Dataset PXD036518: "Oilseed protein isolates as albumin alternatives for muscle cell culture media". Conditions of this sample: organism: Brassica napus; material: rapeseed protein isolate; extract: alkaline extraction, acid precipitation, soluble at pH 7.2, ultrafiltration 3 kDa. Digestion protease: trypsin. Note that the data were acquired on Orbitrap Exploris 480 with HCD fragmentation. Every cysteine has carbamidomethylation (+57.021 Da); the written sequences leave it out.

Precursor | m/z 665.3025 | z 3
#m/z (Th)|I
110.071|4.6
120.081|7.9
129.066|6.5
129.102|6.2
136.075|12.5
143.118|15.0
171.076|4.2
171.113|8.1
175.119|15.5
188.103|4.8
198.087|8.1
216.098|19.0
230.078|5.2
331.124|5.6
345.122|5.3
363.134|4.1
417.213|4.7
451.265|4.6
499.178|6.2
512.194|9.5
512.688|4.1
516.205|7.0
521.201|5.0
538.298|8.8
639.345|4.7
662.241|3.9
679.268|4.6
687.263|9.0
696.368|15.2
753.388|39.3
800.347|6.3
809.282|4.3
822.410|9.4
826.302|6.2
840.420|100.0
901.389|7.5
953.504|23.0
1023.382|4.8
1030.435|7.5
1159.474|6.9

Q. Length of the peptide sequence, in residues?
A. Length: 18 residues.

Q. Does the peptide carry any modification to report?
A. Yes, it is modified: oxidation on M7.

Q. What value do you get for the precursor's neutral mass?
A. The value is 1992.886 Da, the product of (m/z − 1.00728) and 3.

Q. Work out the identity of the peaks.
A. {"y1+": 175.12, "y3+": 451.27, "y4+": 538.30, "y5+": 639.35, "y6+": 696.37, "y7+": 753.39, "y8+": 840.42, "y9+": 953.50, "b2+": 216.10, "b3+": 331.12, "b5+": 516.21, "b6+": 679.27, "b7+": 826.30, "y8-H2O+": 822.41, "b2-H2O+": 198.09, "b5-NH3+": 499.18, "b6-NH3+": 662.24, "b7-NH3+": 809.28, "b9-H2O+": 1023.38, "a2+": 188.10, "internal-ND": 230.08, "internal-M(+15.99)NT-H2O": 345.12, "internal-M(+15.99)NT": 363.13, "Imm-Y": 136.08}

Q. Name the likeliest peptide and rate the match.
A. TNDNAYM(+15.99)NTLSGGTSYLR
Conf.: very strong

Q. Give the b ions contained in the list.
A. b2, b3, b5, b6 and b7.

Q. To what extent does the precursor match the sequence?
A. The mass error is +0.5 ppm, as the calculated m/z is 665.3022.

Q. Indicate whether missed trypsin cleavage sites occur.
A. No missed cleavages.